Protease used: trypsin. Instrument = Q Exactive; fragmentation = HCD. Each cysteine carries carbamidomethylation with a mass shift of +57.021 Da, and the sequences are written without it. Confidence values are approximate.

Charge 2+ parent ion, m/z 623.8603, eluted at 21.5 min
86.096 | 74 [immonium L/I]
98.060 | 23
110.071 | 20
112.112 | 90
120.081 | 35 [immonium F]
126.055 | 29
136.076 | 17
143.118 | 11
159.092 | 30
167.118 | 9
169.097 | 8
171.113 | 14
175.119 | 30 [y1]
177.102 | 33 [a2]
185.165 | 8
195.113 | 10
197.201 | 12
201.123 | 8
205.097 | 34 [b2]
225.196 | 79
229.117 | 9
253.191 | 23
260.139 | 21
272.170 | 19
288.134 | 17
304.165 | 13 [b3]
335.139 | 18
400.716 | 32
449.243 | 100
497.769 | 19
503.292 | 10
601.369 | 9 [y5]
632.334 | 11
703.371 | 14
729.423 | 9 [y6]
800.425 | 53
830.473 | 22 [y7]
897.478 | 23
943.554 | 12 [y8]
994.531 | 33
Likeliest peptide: GFVLTQLELAR (prob. 99%)
Mods: none | Chemical formula: C57H95N15O16 | Explained intensity: 26% | Backbone bonds with an ion: 6 of 10 | Measured neutral mass: 1245.706 Da